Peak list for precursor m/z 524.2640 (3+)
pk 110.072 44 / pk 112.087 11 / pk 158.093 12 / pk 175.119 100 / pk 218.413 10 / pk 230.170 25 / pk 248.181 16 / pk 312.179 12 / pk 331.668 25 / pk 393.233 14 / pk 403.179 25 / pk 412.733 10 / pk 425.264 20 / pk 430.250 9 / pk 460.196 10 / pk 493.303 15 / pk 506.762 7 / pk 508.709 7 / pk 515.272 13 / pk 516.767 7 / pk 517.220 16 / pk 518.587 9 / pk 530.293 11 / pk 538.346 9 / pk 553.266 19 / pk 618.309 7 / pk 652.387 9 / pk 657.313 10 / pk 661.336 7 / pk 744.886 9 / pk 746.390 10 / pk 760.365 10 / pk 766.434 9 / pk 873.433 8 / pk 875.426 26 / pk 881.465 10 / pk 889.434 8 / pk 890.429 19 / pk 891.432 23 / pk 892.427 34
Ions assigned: 175.119 -> y1 | 312.179 -> y2 | 425.264 -> y3 | 538.346 -> y4 | 652.387 -> y5 | 766.434 -> y6 | 881.465 -> y7 | 393.233 -> b1 | 553.266 -> b2 | 403.179 -> b4^2 | 460.196 -> b5^2 | 517.220 -> b6^2 | 158.093 -> y1-17 | 508.709 -> b6-17^2 | 518.587 -> precursor-17^3 | 110.072 -> H immonium | 112.087 -> R-17 immonium | 230.170 -> tag ion
Candidate peptides: {"[+229.1629]-YC[+57.0215]HDNNIIHR": "99%"}
Modified residues: a TMT 6/10/11-plex tag on the N-terminus and carbamidomethylation on C2 | Mass error: +1.8 ppm | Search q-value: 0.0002

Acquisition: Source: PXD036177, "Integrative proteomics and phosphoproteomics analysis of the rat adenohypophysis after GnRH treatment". The sample was sourced from Rattus norvegicus. Experimental condition: material: adenohypophysis; multiplexed conditions: negative control and GnRH (gonadorelin) treated. The protease used was trypsin. The fragmentation method was HCD, and the measurements were made on Q Exactive HF.